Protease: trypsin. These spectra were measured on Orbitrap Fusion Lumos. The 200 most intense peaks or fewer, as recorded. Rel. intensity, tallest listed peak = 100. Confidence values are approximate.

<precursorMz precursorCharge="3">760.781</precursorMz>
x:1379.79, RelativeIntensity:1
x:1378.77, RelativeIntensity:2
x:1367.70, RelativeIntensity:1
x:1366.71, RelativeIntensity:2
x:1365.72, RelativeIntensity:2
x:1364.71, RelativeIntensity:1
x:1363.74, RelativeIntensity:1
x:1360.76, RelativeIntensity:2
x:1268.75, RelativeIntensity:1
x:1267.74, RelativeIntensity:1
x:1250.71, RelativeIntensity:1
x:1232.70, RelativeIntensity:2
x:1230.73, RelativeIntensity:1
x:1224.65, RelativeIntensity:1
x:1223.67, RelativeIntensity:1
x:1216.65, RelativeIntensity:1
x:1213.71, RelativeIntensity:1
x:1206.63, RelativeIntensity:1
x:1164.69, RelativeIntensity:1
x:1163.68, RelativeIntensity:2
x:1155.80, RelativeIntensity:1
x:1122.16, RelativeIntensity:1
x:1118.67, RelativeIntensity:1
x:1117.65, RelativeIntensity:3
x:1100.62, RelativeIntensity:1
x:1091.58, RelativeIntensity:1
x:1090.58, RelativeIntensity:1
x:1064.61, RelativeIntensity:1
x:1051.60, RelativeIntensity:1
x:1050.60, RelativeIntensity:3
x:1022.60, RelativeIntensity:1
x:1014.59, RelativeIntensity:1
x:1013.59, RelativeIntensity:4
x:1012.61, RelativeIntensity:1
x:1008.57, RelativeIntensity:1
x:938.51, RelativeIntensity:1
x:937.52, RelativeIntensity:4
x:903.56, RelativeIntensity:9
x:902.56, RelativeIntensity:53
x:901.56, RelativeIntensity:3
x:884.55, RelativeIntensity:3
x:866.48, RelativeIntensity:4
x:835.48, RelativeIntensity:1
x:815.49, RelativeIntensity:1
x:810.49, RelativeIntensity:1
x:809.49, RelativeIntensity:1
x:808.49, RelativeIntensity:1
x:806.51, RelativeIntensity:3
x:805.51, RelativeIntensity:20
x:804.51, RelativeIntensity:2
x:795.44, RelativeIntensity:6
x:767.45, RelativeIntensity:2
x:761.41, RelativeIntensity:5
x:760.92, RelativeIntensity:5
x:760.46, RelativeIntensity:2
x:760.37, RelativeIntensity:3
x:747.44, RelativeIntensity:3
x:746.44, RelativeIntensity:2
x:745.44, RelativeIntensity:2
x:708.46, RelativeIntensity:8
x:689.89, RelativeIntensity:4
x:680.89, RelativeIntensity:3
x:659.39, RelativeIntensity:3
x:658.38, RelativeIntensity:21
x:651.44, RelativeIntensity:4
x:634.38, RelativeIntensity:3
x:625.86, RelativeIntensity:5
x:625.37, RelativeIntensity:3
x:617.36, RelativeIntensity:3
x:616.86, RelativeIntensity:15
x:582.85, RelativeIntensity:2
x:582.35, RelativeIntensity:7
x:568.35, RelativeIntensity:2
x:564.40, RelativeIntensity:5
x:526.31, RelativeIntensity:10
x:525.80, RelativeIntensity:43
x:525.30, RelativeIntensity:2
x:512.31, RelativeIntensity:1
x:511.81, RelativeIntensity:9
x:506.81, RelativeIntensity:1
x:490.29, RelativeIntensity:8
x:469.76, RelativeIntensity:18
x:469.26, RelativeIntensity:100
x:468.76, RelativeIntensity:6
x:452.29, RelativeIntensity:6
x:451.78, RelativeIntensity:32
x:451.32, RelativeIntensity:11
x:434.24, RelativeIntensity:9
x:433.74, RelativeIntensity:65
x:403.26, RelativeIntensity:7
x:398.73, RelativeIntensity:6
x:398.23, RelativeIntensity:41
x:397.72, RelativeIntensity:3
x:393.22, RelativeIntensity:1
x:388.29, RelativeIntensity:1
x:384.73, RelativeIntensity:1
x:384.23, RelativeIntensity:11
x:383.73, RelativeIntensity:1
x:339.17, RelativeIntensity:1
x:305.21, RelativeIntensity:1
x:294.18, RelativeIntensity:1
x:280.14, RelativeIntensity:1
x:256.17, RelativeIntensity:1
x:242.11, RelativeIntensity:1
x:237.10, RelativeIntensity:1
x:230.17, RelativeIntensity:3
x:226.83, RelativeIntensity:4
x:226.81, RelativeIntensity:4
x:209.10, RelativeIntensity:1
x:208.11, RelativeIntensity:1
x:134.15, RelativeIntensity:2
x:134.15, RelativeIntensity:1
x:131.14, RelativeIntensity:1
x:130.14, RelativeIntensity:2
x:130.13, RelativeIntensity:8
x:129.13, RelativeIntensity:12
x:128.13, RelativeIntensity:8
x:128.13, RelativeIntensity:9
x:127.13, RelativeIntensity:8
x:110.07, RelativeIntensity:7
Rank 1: (tmtpro)-GGAPAHAALLSQPPGSLK(tmtpro) 99%
Modified residues: a TMTpro tag on the N-terminus and a TMTpro tag on K18
Molecular formula: C90[13C]14H172N24[15N]4O28
Matched intensity: 87%
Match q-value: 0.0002
Observed mass: 2279.321 Da
Order taken from the database: G1-A3, P4-A5
Annotation: 451.32 [y1], 564.40 [y2], 651.44 [y3], 708.46 [y4], 805.51 [y5], 403.26 [y5^2], 902.56 [y6], 451.78 [y6^2], 1117.65 [y8], 1230.73 [y9], 490.29 [b3], 658.38 [b5], 795.44 [b6], 398.23 [b6^2], 866.48 [b7], 433.74 [b7^2], 937.52 [b8], 469.26 [b8^2], 1050.60 [b9], 525.80 [b9^2], 1163.68 [b10], 582.35 [b10^2], 1250.71 [b11], 625.86 [b11^2], 1378.77 [b12], 689.89 [b12^2], 884.55 [y6-18], 1012.61 [y7-18], 1013.59 [y7-17], 506.81 [y7-18^2], 1100.62 [y8-17], 1213.71 [y9-17], 1232.70 [b11-18], 616.86 [b11-18^2], 1360.76 [b12-18], 680.89 [b12-18^2], 767.45 [a6], 1022.60 [a9], 209.10 [AH internal], 242.11 [PGS internal], 256.17 [AAL internal], 280.14 [AHA internal], 339.17 [PPGS internal], 393.22 [HAAL internal], 110.07 [immonium H], 305.21 [intact tag], 127.13 [reporter], 128.13 [reporter], 128.13 [reporter], 129.13 [reporter], 130.13 [reporter], 130.14 [reporter], 131.14 [reporter], 134.15 [reporter], 134.15 [reporter], 398.73 [b6^2 13C], 434.24 [b7^2 13C], 452.29 [y6^2 13C], 469.76 [b8^2 13C], 526.31 [b9^2 13C], 582.85 [b10^2 13C], 617.36 [b11-18^2 13C], 659.39 [b5 13C], 806.51 [y5 13C], 903.56 [y6 13C], 938.51 [b8 13C], 1014.59 [y7-17 13C], 1051.60 [b9 13C], 1164.69 [b10 13C]